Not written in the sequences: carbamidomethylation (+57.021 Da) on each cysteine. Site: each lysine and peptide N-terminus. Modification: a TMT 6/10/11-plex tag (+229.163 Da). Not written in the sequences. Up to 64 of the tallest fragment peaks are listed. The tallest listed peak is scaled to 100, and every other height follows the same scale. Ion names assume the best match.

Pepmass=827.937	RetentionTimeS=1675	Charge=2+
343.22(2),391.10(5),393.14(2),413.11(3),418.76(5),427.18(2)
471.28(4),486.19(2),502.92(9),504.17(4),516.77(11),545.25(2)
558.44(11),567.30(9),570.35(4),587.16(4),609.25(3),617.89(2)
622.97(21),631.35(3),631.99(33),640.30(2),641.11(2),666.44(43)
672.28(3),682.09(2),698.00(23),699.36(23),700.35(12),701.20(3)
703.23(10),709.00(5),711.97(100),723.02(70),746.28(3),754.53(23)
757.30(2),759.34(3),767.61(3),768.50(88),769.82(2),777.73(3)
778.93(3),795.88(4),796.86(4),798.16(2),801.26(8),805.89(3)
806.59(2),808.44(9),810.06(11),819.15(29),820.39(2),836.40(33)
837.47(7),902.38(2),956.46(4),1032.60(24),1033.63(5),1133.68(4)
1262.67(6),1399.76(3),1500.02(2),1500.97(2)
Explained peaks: 343.22 -> b1; 393.14 -> y3; 471.28 -> b2; 504.17 -> y4-H2O; 516.77 -> b7²⁺; 558.44 -> b8-H2O²⁺; 567.30 -> b8²⁺; 570.35 -> b3; 631.99 -> b9²⁺; 699.36 -> b4; 700.35 -> b4+i; 711.97 -> b10²⁺; 768.50 -> b11²⁺; 801.26 -> y7-H2O; 808.44 -> a5; 819.15 -> p-H2O²⁺; 836.40 -> b5; 837.47 -> b5+i; 956.46 -> y8; 1032.60 -> b7; 1033.63 -> b7+i; 1133.68 -> b8; 1262.67 -> b9
Best candidate: LQVEHPVTECIT (99%)
PTMs: only the fixed ones; Formula: C69[13C]4H120N17[15N]O23S; Calculated monoisotopic mass: 1653.8599 Da; Intensity explained: 59%; Cleavages seen: 10 of 11; From protein: Propionyl-CoA carboxylase alpha chain, mitochondrial (PCCA, P05165); Position in protein: 354-365; Organism: Homo sapiens; Observed mass: 1653.859 Da; Order taken from the database: P6-V7

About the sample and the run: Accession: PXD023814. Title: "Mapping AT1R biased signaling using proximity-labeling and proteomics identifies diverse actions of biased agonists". Organism: Homo sapiens. The study maps proteins near the angiotensin II type 1 receptor (AT1R) after stimulation with six ligands of different bias (full agonist, partial agonist, G protein-biased and beta-arrestin-biased agonists) at 90 s, 10 min and 60 min, using APEX peroxidase proximity labeling in receptor-overexpressing cells. Biotinylated proteins were enriched and quantified by multiplexed TMT proteomics, with four independent experiments per time point. Sample details: material: cells (streptavidin-enriched proximity-labeled proteins); genotype: doxycycline-inducible AT1R-APEX overexpression; extract: biotin-streptavidin enrichment; method: TMT multiplexed labeling, Orbitrap. The peptides result from digestion with trypsin. How were the ions fragmented? By CID. Expect fragment mass errors of up to 0.5 m/z.